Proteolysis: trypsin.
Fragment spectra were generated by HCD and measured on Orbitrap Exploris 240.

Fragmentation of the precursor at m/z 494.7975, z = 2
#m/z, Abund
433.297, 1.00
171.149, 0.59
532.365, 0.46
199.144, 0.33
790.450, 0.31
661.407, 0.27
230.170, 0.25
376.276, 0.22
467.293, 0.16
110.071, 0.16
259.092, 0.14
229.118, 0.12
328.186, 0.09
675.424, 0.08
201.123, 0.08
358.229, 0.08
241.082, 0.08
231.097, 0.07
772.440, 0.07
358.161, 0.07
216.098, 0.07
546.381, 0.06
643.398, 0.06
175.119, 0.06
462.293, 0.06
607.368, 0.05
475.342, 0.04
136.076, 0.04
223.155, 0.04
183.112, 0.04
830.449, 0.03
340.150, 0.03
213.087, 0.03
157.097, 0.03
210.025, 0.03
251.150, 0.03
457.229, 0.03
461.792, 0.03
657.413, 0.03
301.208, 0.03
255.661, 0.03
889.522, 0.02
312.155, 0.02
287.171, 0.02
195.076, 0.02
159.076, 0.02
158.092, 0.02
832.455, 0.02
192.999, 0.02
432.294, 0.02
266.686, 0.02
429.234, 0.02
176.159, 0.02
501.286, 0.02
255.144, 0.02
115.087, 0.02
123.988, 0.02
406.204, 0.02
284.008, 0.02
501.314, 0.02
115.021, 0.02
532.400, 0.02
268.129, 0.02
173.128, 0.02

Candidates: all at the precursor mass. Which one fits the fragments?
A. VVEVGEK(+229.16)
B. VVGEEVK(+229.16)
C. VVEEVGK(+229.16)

C.

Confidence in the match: 0.99
Peak annotations: 433.297: y2, 171.149: a2, 532.365: y3, 199.144: b2, 790.450: y5, 661.407: y4, 230.170: cleaved tag, 376.276: y1, 259.092: internal-EE, 229.118: internal-VE, 328.186: b3, 201.123: internal-VE-CO, 241.082: internal-EE-H2O, 231.097: internal-EE-CO, 772.440: y5-H2O, 358.161: internal-VEE, 643.398: y4-H2O, 340.150: internal-VEE-H2O, 157.097: internal-VG, 457.229: b4, 889.522: y6, 429.234: a4